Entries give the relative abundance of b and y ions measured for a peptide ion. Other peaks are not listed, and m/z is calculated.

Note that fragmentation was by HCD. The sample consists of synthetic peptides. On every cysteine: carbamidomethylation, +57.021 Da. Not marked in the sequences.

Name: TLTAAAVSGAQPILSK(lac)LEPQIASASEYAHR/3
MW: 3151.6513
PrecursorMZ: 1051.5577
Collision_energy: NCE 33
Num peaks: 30
175.119 14 y1
215.139 20 b2
312.178 4 y2
316.187 3 b3
383.215 5 y3
387.224 4 b4
458.261 6 b5
529.298 9 b6
546.278 10 y4
628.366 2 b7
665.331 6 y12++
675.321 4 y5
762.353 9 y6
833.390 9 y7
920.422 14 y8
971.516 2 b11
986.510 3 y17++
991.459 26 y9
1043.052 3 y18++
1091.579 13 y19++
1104.543 9 y10
1232.602 4 y11
1263.153 3 y23++
1329.655 100 y12
1348.206 4 y25++
1458.697 26 y13
1571.781 20 y14
1771.897 7 y15
1858.929 12 y16
1972.013 4 y17

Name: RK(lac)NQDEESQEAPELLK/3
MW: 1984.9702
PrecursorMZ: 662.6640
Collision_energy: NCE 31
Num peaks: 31
147.113 100 y1
179.116 2 b2++
260.197 17 y2
300.167 34 b4++
335.710 2 y6++
357.680 9 b5++
373.281 8 y3
422.201 20 b6++
471.267 21 b3
486.723 19 b7++
502.324 5 y4
572.298 22 y10++
594.268 8 b9++
599.326 36 b4
599.376 79 y5
658.789 11 b10++
670.413 44 y6
694.333 6 y12++
714.353 41 b5
799.456 41 y7
807.356 5 b13++
815.384 2 y14++
843.396 33 b6
915.442 12 y15++
927.515 19 y8
972.438 76 b7
1014.547 22 y9
1059.470 8 b8
1143.589 2 y10
1187.529 1 b9
1387.659 3 y12

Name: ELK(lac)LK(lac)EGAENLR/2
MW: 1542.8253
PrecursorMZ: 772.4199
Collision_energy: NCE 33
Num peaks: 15
175.119 23 y1
243.134 8 b2
288.203 9 y2
402.246 13 y3
443.250 48 b3
494.757 5 y8++
531.289 12 y4
602.326 7 y5
651.357 10 y10++
659.347 68 y6
756.450 4 b5
788.390 74 y7
988.506 100 y8
1101.590 93 y9
1301.706 17 y10

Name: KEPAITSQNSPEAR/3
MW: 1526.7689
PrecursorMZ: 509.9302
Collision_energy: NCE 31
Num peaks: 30
175.119 93 y1
236.629 20 y4++
246.156 40 y2
258.145 65 b2
270.163 3 b5++
280.145 25 y5++
320.687 14 b6++
364.203 9 b7++
426.235 67 b4
472.251 100 y4
485.254 17 b9++
495.236 3 y9++
528.770 21 b10++
539.319 53 b5
559.283 63 y5
587.297 6 y11++
635.823 18 y12++
640.366 19 b6
641.817 3 b12++
673.326 46 y6
677.336 3 b13++
700.344 41 y13++
727.398 4 b7
801.385 22 y7
855.457 9 b8
888.417 4 y8
969.500 2 b9
989.465 1 y9
1056.532 3 b10
1102.549 2 y10

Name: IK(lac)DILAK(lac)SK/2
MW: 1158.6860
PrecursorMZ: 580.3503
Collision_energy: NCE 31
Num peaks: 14
147.113 41 y1
234.145 29 y2
314.207 28 b2
429.234 32 b3
434.261 26 y3
505.298 29 y4
507.298 5 b8++
523.808 25 y8++
542.318 10 b4
618.382 42 y5
726.440 3 b6
731.466 20 y6
846.493 100 y7
1046.609 20 y8

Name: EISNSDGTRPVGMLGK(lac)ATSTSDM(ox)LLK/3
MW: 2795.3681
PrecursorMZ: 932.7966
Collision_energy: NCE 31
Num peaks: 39
147.113 48 y1
187.144 8 y3++
243.134 62 b2
260.197 11 y2
330.166 35 b3
373.281 16 y3
412.215 38 y7++
506.255 8 y9++
520.316 9 y4
529.249 10 b10++
635.343 18 y5
646.268 22 b6
703.289 11 b7
722.375 16 y6
726.884 6 y13++
823.423 53 y7
893.444 27 b17++
910.455 70 y8
960.438 39 b9
987.483 9 b19++
997.026 9 y18++
1011.503 100 y9
1038.007 9 b20++
1047.550 6 y19++
1057.491 3 b10
1076.061 27 y20++
1081.523 3 b21++
1082.540 94 y10
1133.574 17 y21++
1177.091 29 y22++
1213.581 20 b12
1234.112 3 y23++
1277.628 46 y24++
1282.656 17 y11
1325.639 7 b25++
1339.677 45 y12
1344.621 12 b13
1514.727 15 b15
1640.823 5 y15

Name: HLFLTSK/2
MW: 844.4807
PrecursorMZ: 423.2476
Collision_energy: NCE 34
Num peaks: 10
147.113 69 y1
234.145 52 y2
251.150 100 b2
335.193 54 y3
398.219 46 b3
448.277 18 y4
511.303 18 b4
595.345 32 y5
612.350 3 b5
708.429 20 y6

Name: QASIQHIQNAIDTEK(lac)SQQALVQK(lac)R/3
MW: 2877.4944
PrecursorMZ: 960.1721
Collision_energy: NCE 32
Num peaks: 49
175.119 46 y1
200.103 14 b2
287.135 6 b3
301.685 1 y4++
375.235 38 y2
400.219 2 b4
457.775 2 y7++
503.294 100 y3
510.765 6 b9++
521.804 1 y8++
546.283 35 b10++
565.320 1 y9++
602.362 84 y4
602.825 1 b11++
660.339 5 b12++
665.337 13 b6
710.863 4 b13++
715.446 54 y5
778.421 13 b7
780.423 3 y12++
786.483 77 y6
875.442 2 b15++
894.479 1 y14++
906.479 12 b8
914.542 51 y7
918.958 3 b16++
982.987 2 b17++
1020.522 6 b9
1042.600 31 y8
1047.016 2 b18++
1051.048 1 y17++
1082.535 5 b19++
1091.559 15 b10
1107.590 1 y18++
1129.632 78 y9
1176.119 1 y19++
1188.611 7 b21++
1204.643 14 b11
1319.670 8 b12
1329.749 20 y10
1340.207 1 y22++
1420.718 1 b13
1458.791 7 y11
1549.760 16 b14
1559.839 5 y12
1674.866 11 y13
1749.877 5 b15
1787.950 2 y14
1964.967 1 b17

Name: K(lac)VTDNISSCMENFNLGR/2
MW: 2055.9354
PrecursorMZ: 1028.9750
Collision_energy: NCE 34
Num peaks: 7
175.119 100 y1
232.140 13 y2
300.192 24 b2
345.224 32 y3
401.239 29 b3
459.267 13 y4
1712.725 21 b14

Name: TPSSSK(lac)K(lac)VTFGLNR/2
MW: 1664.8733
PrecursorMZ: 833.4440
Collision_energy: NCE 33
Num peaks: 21
175.119 28 y1
199.108 45 b2
286.140 18 b3
289.162 14 y2
373.172 7 b4
402.246 8 y3
459.267 37 y4
460.204 6 b5
603.846 6 y9++
606.336 37 y5
660.320 9 b6
707.383 100 y6
782.920 24 y13++
806.452 95 y7
860.436 8 b7
959.504 5 b8
1006.568 86 y8
1206.684 37 y9
1293.716 48 y10
1380.748 43 y11
1467.780 48 y12

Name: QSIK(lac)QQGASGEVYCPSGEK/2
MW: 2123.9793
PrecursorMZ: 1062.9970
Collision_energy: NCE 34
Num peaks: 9
147.113 8 y1
216.098 10 b2
329.182 48 b3
333.177 7 y3
420.209 8 y4
517.262 100 y5
529.298 6 b4
1125.488 5 y10
1340.579 14 y13

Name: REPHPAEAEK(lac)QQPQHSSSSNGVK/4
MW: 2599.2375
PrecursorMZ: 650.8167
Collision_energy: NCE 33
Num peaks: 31
147.113 12 y1
246.181 7 y2
260.635 16 b4++
286.151 13 b2
303.203 4 y3
309.161 4 b5++
344.680 21 b6++
409.201 23 b7++
444.720 12 b8++
451.720 7 y9++
491.908 4 b12+++
509.241 11 b9++
520.263 100 b4
564.276 9 y11++
609.299 14 b10++
612.631 3 b15+++
673.328 12 b11++
678.342 8 y7
694.335 23 y19+++
737.358 4 b12++
765.374 18 y8
792.392 12 y14++
817.395 5 b7
856.914 9 y15++
892.432 13 y16++
902.433 20 y9
956.953 13 y17++
992.472 6 y18++
1017.475 5 b9
1040.998 4 y19++
1127.544 30 y11

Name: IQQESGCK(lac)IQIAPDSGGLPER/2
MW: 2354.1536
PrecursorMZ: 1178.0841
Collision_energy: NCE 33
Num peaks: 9
175.119 100 y1
242.150 29 b2
401.214 35 y3
715.373 62 y7
927.453 68 y9
998.490 76 y10
1111.574 25 y11
1239.633 20 y12
1428.715 41 b12